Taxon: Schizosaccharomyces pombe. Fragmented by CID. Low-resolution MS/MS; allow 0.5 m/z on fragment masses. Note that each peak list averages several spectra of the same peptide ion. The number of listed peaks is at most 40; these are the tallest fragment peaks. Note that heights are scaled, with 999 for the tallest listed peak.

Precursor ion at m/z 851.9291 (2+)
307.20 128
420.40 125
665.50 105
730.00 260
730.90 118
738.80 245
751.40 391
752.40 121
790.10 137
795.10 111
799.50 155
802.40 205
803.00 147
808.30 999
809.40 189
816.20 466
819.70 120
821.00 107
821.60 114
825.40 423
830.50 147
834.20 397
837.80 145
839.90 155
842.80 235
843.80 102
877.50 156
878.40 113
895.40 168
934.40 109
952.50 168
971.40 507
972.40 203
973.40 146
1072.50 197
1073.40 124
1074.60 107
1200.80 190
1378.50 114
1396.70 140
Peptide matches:
1. ILFEQTYGPSFIC(+57.02)K 99%
Monoisotopic mass: 1701.8436 Da
Cleavages seen: 8 of 13
Protein match: Pumilio domain-containing protein P35G2.14 (SPBP35G2.14, Q9P789)
Organism: Schizosaccharomyces pombe
Order not shown by the fragments: E4-Q5, P9-F11, C13-K14
Annotated peaks: y7 at 808.30; y8 at 971.40; y6 at 751.40; y12-H2O++ at 730.00; y12++ at 738.80; precursor-H2O++ at 842.80; y8 isotope at 972.40; y9 at 1072.50; y7 isotope at 809.40; b7 at 895.40; b8 at 952.50; b7-H2O at 877.50; b12 at 1396.70; y2 at 307.20; y3 at 420.40; y9 isotope at 1073.40; y6 isotope at 752.40; b8-H2O at 934.40; y11++ at 665.50